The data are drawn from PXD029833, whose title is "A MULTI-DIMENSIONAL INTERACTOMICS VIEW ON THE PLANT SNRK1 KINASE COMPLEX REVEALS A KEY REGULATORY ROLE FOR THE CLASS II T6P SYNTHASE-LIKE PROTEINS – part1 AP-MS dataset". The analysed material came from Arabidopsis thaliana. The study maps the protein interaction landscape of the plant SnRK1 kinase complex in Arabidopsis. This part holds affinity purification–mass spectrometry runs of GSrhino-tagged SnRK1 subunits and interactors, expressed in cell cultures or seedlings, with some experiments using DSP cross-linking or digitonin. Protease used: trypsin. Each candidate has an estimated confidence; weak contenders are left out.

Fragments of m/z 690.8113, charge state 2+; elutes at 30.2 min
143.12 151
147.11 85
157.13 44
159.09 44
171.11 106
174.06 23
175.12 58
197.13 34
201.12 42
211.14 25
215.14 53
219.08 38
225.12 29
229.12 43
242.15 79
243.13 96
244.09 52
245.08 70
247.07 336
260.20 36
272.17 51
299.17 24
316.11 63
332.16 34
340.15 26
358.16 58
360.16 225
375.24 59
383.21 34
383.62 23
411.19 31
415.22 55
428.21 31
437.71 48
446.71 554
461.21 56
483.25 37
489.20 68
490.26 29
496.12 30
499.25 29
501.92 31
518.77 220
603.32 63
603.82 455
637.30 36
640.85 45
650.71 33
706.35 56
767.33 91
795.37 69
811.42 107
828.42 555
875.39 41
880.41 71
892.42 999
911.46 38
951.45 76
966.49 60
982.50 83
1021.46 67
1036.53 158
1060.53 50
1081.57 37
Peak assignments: 175.12 (y_1); 201.12 (internal-SL); 215.14 (internal-LE-CO); 219.08 (a_2); 225.12 (internal-LE-H2O); 229.12 (internal-DL); 243.13 (internal-LE); 247.07 (b_2); 332.16 (a_3); 340.15 (internal-DLE-H2O); 358.16 (internal-DLE); 360.16 (b_3); 375.24 (y_3); 437.71 (y_8-H2O^2); 446.71 (y_8^2); 461.21 (a_4); 489.20 (b_4); 490.26 (y_4); 637.30 (y_5); 795.37 (y_7); 828.42 (y_8-CH4SO); 875.39 (y_8-NH3); 892.42 (y_8); 1021.46 (y_9)
Proposed sequence: MDLEPGTM[+15.9949]DSLR
Probability: 0.50
Close rivals: MDLEPGTM[+15.9949]DSIR, probability 0.50
I/L variants: identical fragment masses.
Neutral mass: 1379.608 Da